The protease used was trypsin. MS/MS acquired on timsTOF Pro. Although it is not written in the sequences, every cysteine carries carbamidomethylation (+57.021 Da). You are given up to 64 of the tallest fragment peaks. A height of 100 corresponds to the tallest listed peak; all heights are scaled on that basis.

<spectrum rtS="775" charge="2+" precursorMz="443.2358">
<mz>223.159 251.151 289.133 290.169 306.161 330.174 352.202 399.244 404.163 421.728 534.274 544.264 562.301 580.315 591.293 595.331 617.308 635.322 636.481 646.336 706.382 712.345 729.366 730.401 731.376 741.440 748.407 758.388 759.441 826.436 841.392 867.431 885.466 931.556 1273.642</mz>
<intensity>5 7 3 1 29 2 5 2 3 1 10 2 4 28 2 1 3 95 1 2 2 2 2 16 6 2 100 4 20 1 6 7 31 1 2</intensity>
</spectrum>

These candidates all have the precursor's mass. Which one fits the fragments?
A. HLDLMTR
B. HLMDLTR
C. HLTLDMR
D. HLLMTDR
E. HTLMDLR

Option C: HLTLDMR.

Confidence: secure
Ion assignments:
748.41 → y6
635.32 → y5
885.47 → p
306.16 → y2
580.32 → b5
730.40 → y6-H2O
534.27 → y4
251.15 → b2
731.38 → y6-NH3
223.16 → a2
352.20 → b3
562.30 → b5-H2O
404.16 → y3-NH3
617.31 → y5-H2O
289.13 → y2-NH3